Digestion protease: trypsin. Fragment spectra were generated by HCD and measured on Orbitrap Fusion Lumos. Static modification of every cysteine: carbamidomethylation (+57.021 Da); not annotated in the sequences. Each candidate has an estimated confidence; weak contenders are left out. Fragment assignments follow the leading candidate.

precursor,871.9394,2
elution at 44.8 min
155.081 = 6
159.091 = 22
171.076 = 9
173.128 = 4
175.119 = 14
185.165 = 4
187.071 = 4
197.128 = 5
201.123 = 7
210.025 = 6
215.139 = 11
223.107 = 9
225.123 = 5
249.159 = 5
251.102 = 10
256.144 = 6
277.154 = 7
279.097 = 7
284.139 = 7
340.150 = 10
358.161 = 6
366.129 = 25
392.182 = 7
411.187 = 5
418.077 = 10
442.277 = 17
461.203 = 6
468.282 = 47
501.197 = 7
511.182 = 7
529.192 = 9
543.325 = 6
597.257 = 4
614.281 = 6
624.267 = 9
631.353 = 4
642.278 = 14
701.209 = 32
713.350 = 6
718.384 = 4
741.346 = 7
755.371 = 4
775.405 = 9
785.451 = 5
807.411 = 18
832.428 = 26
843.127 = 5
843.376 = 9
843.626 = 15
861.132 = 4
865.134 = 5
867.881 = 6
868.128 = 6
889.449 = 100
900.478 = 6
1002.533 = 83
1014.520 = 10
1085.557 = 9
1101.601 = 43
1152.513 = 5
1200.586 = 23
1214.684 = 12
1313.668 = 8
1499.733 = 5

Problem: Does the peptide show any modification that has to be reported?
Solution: The answer is no.

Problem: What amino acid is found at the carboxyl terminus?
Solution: Arginine, R.

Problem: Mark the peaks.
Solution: 175.119 y1 +R, 631.353 y7, 718.384 y8 +S, 775.405 y9 +G, 832.428 y10 +G, 889.449 y11 +G, 1002.533 y12 +I, 1101.601 y13 +V, 1214.684 y14 +L, 251.102 b2 +SY, 366.129 b3 +D, 529.192 b4 +Y, 642.278 b5 +L, 741.346 b6 +V, 511.182 b4-H2O, 624.267 b5-H2O, 223.107 a2, 501.197 a4, 614.281 a5, 713.350 a6, 249.159 internal YL-CO, 277.154 internal YL, 279.097 internal YD, 392.182 internal DYL

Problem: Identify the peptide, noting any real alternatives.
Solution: SYDYLVIGGGSGGLASAR
P(correct): 0.99

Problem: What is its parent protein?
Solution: Glutathione reductase, mitochondrial (GSR, P00390), residues 64 to 81.